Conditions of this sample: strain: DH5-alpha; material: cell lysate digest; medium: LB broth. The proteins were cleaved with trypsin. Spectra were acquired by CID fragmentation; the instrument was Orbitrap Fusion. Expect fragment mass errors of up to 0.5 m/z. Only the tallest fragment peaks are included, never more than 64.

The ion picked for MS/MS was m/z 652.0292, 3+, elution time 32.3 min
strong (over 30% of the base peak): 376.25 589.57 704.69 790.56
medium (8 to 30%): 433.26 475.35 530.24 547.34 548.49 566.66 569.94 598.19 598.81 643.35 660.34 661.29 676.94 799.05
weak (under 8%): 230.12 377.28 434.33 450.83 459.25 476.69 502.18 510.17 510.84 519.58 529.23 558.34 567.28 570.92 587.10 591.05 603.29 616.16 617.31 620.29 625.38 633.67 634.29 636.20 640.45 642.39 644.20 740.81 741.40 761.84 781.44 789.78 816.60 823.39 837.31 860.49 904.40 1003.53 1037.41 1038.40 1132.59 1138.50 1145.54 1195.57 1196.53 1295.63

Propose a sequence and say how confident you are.
* [TMT6plex]-YEDAETVTGVINGK[TMT6plex], 0.99

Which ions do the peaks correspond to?
y1+ at 376.25, y1+ M+1 at 377.28, y2+ at 433.26, y2+ M+1 at 434.33, y7++ at 459.25, b7-H2O++ at 510.17, y3-NH3+ at 530.24, y3+ at 547.34, y3+ M+1 at 548.49, b8++ at 569.94, b9-H2O++ at 589.57, b9++ at 598.19, y4-H2O+ at 642.39, y4-NH3+ at 643.35, y4-NH3+ M+1 at 644.20, y4+ at 660.34, y4+ M+1 at 661.29, b11++ at 704.69, y6+ at 816.60, b5+ at 837.31, b7+ at 1037.41, b7+ M+1 at 1038.40, b8+ at 1138.50, b9+ at 1195.57, b9+ M+1 at 1196.53

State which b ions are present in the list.
b5, b7, b8, b9 and b11.